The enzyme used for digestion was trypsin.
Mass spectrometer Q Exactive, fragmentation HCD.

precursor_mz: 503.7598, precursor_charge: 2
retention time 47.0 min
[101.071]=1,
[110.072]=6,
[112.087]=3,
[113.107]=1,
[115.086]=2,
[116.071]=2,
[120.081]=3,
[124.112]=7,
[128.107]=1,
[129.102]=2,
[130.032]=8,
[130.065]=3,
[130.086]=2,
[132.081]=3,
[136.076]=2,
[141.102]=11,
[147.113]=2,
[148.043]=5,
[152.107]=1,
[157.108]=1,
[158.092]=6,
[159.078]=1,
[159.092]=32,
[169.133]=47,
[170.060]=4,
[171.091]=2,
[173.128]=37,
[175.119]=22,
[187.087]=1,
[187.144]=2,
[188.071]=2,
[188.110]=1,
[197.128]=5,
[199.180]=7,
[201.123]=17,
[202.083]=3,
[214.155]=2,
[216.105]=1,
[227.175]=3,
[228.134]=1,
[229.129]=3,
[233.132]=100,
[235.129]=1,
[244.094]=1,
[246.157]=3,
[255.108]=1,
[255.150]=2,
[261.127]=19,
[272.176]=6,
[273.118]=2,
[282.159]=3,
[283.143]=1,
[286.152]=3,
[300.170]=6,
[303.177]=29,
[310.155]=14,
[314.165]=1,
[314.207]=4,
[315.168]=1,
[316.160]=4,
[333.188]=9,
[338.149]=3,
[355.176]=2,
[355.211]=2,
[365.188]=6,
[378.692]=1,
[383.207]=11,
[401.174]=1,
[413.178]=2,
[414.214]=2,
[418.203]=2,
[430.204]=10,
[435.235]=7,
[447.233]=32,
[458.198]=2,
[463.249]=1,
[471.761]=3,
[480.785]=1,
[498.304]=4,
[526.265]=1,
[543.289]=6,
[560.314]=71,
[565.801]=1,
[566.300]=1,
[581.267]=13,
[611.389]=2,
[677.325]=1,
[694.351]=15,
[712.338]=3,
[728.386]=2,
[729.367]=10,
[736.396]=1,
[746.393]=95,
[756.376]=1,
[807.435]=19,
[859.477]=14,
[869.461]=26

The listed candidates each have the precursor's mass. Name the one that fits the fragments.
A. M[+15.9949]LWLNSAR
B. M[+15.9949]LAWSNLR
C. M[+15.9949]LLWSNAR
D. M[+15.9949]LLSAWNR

M[+15.9949]LWLNSAR, candidate A. The b and y ion matches total 8 for A, 4 for B, 6 for C and 4 for D.

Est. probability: 99%
Interpreted peaks: 112.09 -> immonium R-NH3 | 157.11 -> y1-H2O | 158.09 -> y1-NH3 | 159.08 -> int SA | 159.09 -> immonium W | 175.12 -> y1 | 197.13 -> b2-CH4SO | 202.08 -> int NS | 228.13 -> int LN | 229.13 -> y2-NH3 | 233.13 -> a2 | 246.16 -> y2 | 255.11 -> int NSA-H2O | 261.13 -> b2 | 272.18 -> int LW-CO | 273.12 -> int NSA | 300.17 -> int LW | 315.17 -> int LNS | 316.16 -> y3-NH3 | 333.19 -> y3 | 365.19 -> y6-NH3^2 | 383.21 -> b3-CH4SO | 414.21 -> int WLN | 430.20 -> y4-NH3 | 447.23 -> y4 | 471.76 -> precursor-CH4SO^2 | 543.29 -> y5-NH3 | 560.31 -> y5 | 728.39 -> y6-H2O | 729.37 -> y6-NH3 | 746.39 -> y6 | 859.48 -> y7